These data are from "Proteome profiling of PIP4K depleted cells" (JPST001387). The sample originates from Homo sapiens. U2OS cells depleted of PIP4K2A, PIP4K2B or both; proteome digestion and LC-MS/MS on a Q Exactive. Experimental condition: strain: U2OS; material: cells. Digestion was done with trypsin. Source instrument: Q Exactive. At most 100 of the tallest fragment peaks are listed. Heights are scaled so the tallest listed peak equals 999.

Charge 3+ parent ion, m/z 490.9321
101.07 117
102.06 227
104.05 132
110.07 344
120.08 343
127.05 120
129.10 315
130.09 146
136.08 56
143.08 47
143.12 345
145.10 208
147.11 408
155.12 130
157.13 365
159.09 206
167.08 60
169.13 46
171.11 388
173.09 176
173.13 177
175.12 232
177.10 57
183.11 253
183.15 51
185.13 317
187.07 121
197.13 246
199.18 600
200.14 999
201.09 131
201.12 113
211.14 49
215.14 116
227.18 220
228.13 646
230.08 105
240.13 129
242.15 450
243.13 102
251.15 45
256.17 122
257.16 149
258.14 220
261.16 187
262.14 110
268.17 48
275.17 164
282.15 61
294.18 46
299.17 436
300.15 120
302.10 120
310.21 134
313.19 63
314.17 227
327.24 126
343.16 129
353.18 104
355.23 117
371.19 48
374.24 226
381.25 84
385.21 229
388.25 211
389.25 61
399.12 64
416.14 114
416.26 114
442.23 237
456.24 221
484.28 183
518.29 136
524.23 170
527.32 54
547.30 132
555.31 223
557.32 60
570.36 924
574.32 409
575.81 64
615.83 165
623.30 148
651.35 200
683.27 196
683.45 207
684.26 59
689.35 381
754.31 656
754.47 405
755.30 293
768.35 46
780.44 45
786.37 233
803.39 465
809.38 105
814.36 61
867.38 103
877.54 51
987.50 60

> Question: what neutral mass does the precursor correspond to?
Computed: 1469.774 Da. Method: (m/z − 1.00728) × 3.

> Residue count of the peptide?
Its length is 14 residues.

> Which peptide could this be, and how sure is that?
VAAIEALNDGELQK
Confidence: confident

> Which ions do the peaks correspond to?
m/z 147.11: y1
m/z 275.17: y2
m/z 388.25: y3
m/z 574.32: y5
m/z 689.35: y6
m/z 803.39: y7
m/z 987.50: y9
m/z 171.11: b2
m/z 242.15: b3
m/z 355.23: b4
m/z 484.28: b5
m/z 555.31: b6
m/z 129.10: y1-H2O
m/z 130.09: y1-NH3
m/z 257.16: y2-H2O
m/z 258.14: y2-NH3
m/z 143.12: a2
m/z 327.24: a4
m/z 527.32: a6
m/z 256.17: internal AAI
m/z 282.15: internal GEL-H2O
m/z 299.17: internal ALN
m/z 300.15: internal GEL
m/z 302.10: internal DGE
m/z 314.17: internal AIE
m/z 343.16: internal LND
m/z 353.18: internal ELQ-H2O
m/z 371.19: internal ELQ
m/z 385.21: internal AAIE
m/z 416.14: internal NDGE
m/z 101.07: immonium Q
m/z 102.06: immonium E

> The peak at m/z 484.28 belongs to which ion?
At m/z 484.28: b5, corresponding to the first 5 residues (VAAIE), charge 1+.

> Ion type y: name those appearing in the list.
y1, y2, y3, y5, y6, y7 and y9.

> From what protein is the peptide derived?
Putative protein FAM10A4 (ST13P4, Q8IZP2), residues 115 to 128; the same sequence is also encoded elsewhere (other genes: 1).

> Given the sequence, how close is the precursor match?
Error in ppm: +1.3 (calculated m/z 490.9315).